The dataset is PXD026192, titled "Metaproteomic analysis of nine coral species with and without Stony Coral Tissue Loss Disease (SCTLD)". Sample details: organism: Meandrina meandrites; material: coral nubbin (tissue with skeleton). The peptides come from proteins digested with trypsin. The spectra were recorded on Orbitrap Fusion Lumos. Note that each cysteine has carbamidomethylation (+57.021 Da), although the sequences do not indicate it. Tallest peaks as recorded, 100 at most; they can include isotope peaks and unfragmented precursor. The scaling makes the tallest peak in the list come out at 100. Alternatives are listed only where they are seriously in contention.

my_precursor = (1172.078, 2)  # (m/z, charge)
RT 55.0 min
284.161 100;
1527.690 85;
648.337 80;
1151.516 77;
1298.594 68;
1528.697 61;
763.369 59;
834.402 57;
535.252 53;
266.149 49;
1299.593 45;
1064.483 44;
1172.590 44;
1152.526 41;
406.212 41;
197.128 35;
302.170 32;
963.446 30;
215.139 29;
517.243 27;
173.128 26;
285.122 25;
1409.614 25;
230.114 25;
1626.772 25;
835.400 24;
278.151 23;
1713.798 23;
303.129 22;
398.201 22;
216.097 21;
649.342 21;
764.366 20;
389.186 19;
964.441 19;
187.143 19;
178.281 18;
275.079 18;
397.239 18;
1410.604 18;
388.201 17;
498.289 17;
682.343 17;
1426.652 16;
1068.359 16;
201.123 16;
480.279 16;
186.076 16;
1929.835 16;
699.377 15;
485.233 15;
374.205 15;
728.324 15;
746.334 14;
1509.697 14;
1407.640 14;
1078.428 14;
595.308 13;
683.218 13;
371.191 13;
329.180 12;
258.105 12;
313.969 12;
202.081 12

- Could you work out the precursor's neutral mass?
  Applying (m/z − 1.00728) × 2 yields 2342.141 Da.

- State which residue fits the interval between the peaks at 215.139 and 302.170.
  gap=87.031; residue=serine (S); residue mass=87.032

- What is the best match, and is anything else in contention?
  #1 LTSLTNSVTQFSTEADLEQMK, almost certain

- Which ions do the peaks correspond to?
  - y(2)+, 278.151
- y(3)+, 406.212
- y(4)+, 535.252
- y(5)+, 648.337
- y(6)+, 763.369
- y(7)+, 834.402
- y(8)+, 963.446
- y(9)+, 1064.483
- y(10)+, 1151.516
- y(11)+, 1298.594
- y(12)+, 1426.652
- y(13)+, 1527.690
- y(14)+, 1626.772
- y(15)+, 1713.798
- b(2)+, 215.139
- b(3)+, 302.170
- y(3)-H2O+, 388.201
- y(3)-NH3+, 389.186
- y(4)-H2O+, 517.243
- y(6)-NH3+, 746.334
- y(12)-NH3+, 1409.614
- y(13)-H2O+, 1509.697
- b(2)-H2O+, 197.128
- b(3)-H2O+, 284.161
- b(4)-H2O+, 397.239
- b(5)-H2O+, 498.289
- b(7)-H2O+, 699.377
- a(2)+, 187.143
- int SL-CO, 173.128
- int SL, 201.123
- int NS, 202.081
- int TN, 216.097
- int TQ, 230.114
- int TNS, 303.129
- int LTN, 329.180
- int LEQ, 371.191
- y(5)+ isotope, 649.342
- y(6)+ isotope, 764.366
- y(7)+ isotope, 835.400
- y(10)+ isotope, 1152.526
- y(11)+ isotope, 1299.593
- y(13)+ isotope, 1528.697

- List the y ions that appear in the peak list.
  y2, y3, y4, y5, y6, y7, y8, y9, y10, y11, y12, y13, y14 and y15.

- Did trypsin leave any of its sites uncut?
  There are none.

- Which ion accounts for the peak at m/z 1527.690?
  The identity of the m/z 1527.690 peak is y(13)+: the last 13 residues (TQFSTEADLEQMK), charge 1+.

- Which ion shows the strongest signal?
  The ion b(3)-H2O+ accounts for m/z 284.161: the first 3 residues (LTS), charge 1+ after loss of water.